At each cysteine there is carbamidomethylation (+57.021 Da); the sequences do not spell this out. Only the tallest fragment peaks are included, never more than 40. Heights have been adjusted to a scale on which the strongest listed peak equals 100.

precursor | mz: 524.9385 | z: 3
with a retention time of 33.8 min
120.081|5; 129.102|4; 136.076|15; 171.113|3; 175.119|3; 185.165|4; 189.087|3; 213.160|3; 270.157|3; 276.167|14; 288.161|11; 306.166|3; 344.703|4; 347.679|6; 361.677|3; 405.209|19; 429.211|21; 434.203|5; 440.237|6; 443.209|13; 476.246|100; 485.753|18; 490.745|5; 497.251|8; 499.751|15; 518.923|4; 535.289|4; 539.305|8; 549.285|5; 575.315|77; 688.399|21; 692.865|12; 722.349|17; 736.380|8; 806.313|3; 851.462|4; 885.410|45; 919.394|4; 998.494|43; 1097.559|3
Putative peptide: TSERTFYLVAETR
Estimated confidence: 0.99
Close rivals: -
Formula: C69H109N19O23; Theoretical neutral mass: 1571.7944 Da; Neutral mass: 1571.794 Da; Stretches of unproven order: E3-F6
Peak annotations: 175.12 = y1 +R, 276.17 = y2 +T, 405.21 = y3 +E, 476.25 = y4 +A, 575.32 = y5 +V, 288.16 = y5++, 688.40 = y6 +L, 344.70 = y6++, 851.46 = y7 +Y, 692.87 = y11++, 736.38 = y12++ +S, 189.09 = b2 +TS, 722.35 = b6, 361.68 = b6++, 885.41 = b7 +Y, 443.21 = b7++, 998.49 = b8 +L, 499.75 = b8++, 1097.56 = b9 +V, 549.29 = b9++, 434.20 = b7-H2O++, 490.75 = b8-H2O++, 171.11 = int VA, 185.17 = int LV-CO, 213.16 = int LV, 120.08 = Imm-F, 136.08 = Imm-Y

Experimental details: The sample: run type: standard. The technique used to fragment the peptides was HCD. The peptides are synthetic standards.